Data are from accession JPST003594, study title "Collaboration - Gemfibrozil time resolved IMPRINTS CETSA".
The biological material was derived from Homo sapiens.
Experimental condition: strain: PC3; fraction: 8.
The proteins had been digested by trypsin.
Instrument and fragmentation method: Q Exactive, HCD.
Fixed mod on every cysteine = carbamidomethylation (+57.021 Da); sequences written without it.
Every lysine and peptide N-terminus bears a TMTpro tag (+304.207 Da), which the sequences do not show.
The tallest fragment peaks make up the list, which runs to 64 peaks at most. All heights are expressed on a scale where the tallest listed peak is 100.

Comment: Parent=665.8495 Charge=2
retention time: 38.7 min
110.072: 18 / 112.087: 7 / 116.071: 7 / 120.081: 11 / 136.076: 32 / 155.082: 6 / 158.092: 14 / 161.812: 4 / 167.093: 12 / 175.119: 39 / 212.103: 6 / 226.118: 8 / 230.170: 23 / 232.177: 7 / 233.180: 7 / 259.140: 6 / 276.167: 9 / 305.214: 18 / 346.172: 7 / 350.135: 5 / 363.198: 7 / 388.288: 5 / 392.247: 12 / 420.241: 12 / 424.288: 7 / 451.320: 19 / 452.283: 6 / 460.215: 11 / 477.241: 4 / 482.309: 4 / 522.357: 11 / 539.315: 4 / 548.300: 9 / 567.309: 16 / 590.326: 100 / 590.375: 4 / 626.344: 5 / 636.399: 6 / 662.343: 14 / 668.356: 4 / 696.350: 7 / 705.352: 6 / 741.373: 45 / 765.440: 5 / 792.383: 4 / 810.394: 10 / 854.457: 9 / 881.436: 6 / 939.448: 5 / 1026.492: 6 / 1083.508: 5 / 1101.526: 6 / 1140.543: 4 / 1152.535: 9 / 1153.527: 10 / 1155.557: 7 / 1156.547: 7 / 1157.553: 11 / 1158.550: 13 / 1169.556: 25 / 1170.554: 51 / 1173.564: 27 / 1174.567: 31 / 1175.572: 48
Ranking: {"SFSDLNSTR": 0.99}
Mods: only the fixed ones
Monoisotopic mass: 1329.6849 Da
Cleavages seen: 8 of 8
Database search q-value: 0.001
Species: Homo sapiens
Observed mass: 1329.684 Da
Specificity: one end was not made by the enzyme
Residues whose order the peaks leave open: none
Annotation:
ion	m/z
y5	590.326
b4	741.373
y1	175.119
cleaved tag	305.214
y1-NH3	158.092
b1	392.247
F immonium	120.081
y4-NH3	460.215
y2	276.167
b5	854.457
y3	363.198
R-NH3 immonium	112.087
y3-NH3	346.172
y6	705.352
y2-NH3	259.140
y8	939.448
int(FSD)	350.135
b3	626.344
y7	792.383
b2	539.315
y4	477.241